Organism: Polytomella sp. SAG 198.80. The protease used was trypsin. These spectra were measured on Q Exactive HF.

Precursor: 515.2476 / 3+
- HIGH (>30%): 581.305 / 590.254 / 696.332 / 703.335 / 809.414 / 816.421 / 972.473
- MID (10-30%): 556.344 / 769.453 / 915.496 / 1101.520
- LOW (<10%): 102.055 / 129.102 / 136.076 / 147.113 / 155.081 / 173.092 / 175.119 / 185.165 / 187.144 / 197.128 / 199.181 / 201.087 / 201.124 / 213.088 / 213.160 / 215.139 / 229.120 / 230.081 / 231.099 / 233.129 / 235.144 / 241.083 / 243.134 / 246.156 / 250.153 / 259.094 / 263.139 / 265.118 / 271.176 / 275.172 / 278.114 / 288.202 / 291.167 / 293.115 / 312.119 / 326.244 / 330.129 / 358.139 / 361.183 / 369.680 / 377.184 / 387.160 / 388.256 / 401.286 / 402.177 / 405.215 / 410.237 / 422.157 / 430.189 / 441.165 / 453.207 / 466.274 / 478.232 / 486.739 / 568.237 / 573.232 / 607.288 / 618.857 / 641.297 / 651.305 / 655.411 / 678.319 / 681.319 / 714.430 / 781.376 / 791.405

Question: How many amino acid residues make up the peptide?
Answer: Peptide length = 12 residues.

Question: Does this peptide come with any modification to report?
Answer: Yes, the peptide is modified: deamidation on N8.

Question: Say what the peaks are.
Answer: 147.113 -> y1, 466.274 -> y3, 581.305 -> y4, 696.332 -> y5, 809.414 -> y6, 405.215 -> y6^2, 972.473 -> y7, 486.739 -> y7^2, 1101.520 -> y8, 651.305 -> y10^2, 243.134 -> b2, 129.102 -> y1-H2O, 678.319 -> y5-H2O, 791.405 -> y6-H2O, 478.232 -> y7-NH3^2, 215.139 -> a2, 173.092 -> EA-CO internal, 201.087 -> EA internal, 201.124 -> LN(+0.98)-CO internal, 229.120 -> LN(+0.98) internal, 231.099 -> EE-CO internal, 241.083 -> EE-H2O internal, 259.094 -> EE internal, 265.118 -> EY-CO internal, 293.115 -> EY internal, 312.119 -> EAE-H2O internal, 330.129 -> EAE internal, 387.160 -> N(+0.98)DR internal, 422.157 -> EEY internal, 102.055 -> Imm-E, 136.076 -> Imm-Y

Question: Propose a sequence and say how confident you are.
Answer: {"LEAEEYLN(+0.98)DRYK": "99%"}

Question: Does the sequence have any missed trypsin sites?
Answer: 1 found, after R10.